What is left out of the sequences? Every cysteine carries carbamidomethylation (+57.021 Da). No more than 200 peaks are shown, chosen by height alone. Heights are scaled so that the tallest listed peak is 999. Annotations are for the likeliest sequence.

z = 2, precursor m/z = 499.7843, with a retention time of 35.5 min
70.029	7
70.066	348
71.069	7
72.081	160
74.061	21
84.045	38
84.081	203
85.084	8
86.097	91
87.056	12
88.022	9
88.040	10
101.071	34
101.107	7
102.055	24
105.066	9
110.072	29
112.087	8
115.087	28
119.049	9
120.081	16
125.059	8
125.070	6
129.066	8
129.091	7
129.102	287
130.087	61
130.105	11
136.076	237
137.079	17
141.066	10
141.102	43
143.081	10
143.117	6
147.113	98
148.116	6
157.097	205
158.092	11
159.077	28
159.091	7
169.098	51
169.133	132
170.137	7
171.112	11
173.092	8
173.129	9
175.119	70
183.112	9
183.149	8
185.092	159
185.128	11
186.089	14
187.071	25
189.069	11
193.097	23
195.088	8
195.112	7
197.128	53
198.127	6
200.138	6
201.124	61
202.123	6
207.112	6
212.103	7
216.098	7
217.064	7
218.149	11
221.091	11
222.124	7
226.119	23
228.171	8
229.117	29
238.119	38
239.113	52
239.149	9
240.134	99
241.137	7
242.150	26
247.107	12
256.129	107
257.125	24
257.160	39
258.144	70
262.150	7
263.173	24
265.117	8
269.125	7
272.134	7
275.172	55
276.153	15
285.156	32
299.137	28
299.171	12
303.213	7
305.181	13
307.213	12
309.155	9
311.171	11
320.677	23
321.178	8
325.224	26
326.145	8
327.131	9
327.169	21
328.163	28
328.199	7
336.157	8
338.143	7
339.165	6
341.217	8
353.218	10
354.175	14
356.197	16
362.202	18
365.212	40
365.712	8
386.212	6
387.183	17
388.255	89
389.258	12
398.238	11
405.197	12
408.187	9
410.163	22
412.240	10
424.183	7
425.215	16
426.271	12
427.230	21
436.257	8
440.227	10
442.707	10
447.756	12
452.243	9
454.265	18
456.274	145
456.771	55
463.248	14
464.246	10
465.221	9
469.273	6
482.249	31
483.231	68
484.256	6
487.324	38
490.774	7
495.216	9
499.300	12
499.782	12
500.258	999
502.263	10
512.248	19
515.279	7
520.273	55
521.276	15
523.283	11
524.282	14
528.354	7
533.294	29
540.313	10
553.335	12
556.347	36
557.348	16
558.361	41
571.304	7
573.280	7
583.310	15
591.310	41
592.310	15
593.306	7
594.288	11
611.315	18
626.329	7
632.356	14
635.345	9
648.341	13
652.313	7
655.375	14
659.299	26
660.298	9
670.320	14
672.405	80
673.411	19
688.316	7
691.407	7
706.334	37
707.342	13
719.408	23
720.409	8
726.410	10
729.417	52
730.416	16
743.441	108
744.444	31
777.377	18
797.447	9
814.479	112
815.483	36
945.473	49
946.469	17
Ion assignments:
ion	m/z
imm(P)	70.066
imm(P) 13C	71.069
imm(V)	72.081
imm(Q-17)	84.045
imm(K-17)	84.081
imm(K-17) 13C	85.084
imm(L/I)	86.097
imm(N)	87.056
imm(Q)	101.071
imm(K)	101.107
AA-28 internal	115.087
y1-18	129.102
y1-17	130.087
y1-18 13C	130.105
PA-28 internal	141.102
AA internal	143.081
AV-28 internal	143.117
y1	147.113
y1 13C	148.116
a2	157.097
AN-28 internal	158.092
PA internal	169.098
AV internal	171.112
b2	185.092
AN internal	186.089
b3-18	238.119
PAA internal	240.134
PAA internal 13C	241.137
LQ internal	242.150
b3	256.129
AAN internal	257.125
y2-18	257.160
y2-17	258.144
y2	275.172
NAV internal	285.156
a4	299.171
b4-18	309.155
b4	327.169
AANA internal	328.163
VLQ internal	341.217
PAAN internal	354.175
y3	388.255
y3 13C	389.258
NAVL internal	398.238
b5-17	424.183
PAANA internal	425.215
y9-17(2+)	447.756
y9(2+)	456.274
a6	484.256
y4	487.324
b6-17	495.216
prec(2+)	499.782
b6	512.248
PAANAV internal	524.282
y5	558.361
b7-18	593.306
b7-17	594.288
b7	611.315
y6-17	655.375
y6	672.405
y6 13C	673.411
y7-17	726.410
y7	743.441
y7 13C	744.444
y8-17	797.447
y8	814.479
y8 13C	815.483
Top candidate: SPAANAVLQK 0.99
Molecular formula: C43H75N13O14 | Theoretical neutral mass: 997.5556 Da | Mass error: -1.6 ppm | Explained intensity: 49% | Organism: Segatella baroniae | Order taken from the database: none

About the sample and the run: The sample was obtained from Segatella baroniae B14. Conditions of this sample: strain: B14; material: cells; medium: M2-B. The digest was prepared with trypsin. Tandem mass spectra were obtained on Q Exactive HF by means of HCD fragmentation.